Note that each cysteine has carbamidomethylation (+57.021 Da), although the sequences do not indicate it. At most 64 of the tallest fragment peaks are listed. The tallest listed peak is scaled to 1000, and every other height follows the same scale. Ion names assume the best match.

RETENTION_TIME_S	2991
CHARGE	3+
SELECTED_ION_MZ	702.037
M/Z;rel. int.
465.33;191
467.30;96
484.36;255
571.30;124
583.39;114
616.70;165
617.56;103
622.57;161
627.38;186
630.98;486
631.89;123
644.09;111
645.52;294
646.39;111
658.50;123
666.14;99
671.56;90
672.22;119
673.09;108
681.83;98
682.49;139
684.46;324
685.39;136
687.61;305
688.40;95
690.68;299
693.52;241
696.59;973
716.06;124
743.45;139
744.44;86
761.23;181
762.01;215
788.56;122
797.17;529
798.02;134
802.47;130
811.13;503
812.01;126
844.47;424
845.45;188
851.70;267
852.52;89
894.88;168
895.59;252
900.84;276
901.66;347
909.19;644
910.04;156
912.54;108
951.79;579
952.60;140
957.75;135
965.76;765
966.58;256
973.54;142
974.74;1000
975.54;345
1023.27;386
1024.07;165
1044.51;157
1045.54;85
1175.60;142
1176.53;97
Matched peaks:
m/z 974.74: y18^2+
m/z 965.76: b18^2+
m/z 909.19: b17^2+
m/z 811.13: b15^2+
m/z 630.98: b12^2+
m/z 844.47: y7
m/z 684.46: b7-18
m/z 645.52: b6
m/z 851.70: y16^2+
m/z 484.36: y4
m/z 465.33: b9^2+
m/z 845.45: y7 iso1
m/z 627.38: b6-18
m/z 1044.51: y9
m/z 973.54: y8
m/z 1175.60: y10
m/z 743.45: y6
m/z 685.39: b7-18 iso1
m/z 571.30: b5-17
m/z 583.39: y5
m/z 646.39: b6 iso1
m/z 1176.53: y10 iso1
m/z 467.30: y4-17
m/z 744.44: y6 iso1
m/z 1045.54: y9 iso1
First choice: RFVGQGGARMAETCVPVLR
Match confidence: very strong
Modifications: only the fixed ones
Formula: C89H150N30O25S2
Calculated mass: 2103.0830 Da
Cleavages seen: 12 of 18
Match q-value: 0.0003
Protein: Uromodulin (UMOD, P07911)
Position in protein: 204-222
Species: Homo sapiens
Precursor neutral mass: 2103.089 Da
Peptide ends: one end was not made by the enzyme

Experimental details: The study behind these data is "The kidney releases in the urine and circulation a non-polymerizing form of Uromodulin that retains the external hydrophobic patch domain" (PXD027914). Taxon: Homo sapiens. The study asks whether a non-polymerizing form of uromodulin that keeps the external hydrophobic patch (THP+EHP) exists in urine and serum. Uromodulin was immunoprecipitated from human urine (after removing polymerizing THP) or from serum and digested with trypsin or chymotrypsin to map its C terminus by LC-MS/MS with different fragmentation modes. Sample conditions: method: Orbitrap Fusion Lumos, chymotrypsin digest, CID. Cleavage enzyme: chymotrypsin. Precursor fragmentation: CID. The fragment scans are low resolution (about ±0.5 m/z).